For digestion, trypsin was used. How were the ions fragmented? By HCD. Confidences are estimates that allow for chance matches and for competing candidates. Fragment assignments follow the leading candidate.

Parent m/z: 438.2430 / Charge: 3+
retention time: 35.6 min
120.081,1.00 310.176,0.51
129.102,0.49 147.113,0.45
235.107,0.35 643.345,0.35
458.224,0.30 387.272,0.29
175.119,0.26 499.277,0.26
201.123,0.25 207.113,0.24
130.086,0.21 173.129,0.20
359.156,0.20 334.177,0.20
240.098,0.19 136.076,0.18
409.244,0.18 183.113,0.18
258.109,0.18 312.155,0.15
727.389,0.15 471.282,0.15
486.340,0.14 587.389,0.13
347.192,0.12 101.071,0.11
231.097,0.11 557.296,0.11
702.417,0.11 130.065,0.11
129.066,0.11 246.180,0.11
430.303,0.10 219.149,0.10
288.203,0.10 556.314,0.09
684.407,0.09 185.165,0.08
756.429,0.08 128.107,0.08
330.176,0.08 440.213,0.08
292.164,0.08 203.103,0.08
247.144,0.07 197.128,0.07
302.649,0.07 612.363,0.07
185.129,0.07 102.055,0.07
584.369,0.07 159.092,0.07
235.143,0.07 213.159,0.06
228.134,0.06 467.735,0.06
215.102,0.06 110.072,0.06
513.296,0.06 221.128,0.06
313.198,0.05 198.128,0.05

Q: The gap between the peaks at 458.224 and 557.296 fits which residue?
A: A residue mass of 99.068, that of valine (V), matches the observed gap of 99.072.

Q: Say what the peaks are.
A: y1 +K (147.113); y2 +Y (310.176); y3 +V (409.244); y4 +F (556.314); y5 +S (643.345); y6 +L (756.429); b2 +VT (201.123); b4 +EQ (458.224); b5 +V (557.296); y1-H2O (129.102); y1-NH3 (130.086); y2-H2O (292.164); b2-H2O (183.113); b3-H2O (312.155); b4-H2O (440.213); a2 (173.129); internal-VL-CO (185.165); internal-TE-CO (203.103); internal-SF-CO (207.113); internal-VL (213.159); internal-FV-CO (219.149); internal-QV (228.134); internal-TE (231.097); internal-SF (235.107); internal-EQ-H2O (240.098); internal-FV (247.144); internal-EQ (258.109); internal-SFV (334.177); internal-TEQ (359.156); imm(Q) (101.071); imm(E) (102.055); imm(F) (120.081); imm(Y) (136.076)

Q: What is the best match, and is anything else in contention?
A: {"VTEQVLSFVYK": "high"}

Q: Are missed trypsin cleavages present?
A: The peptide contains none.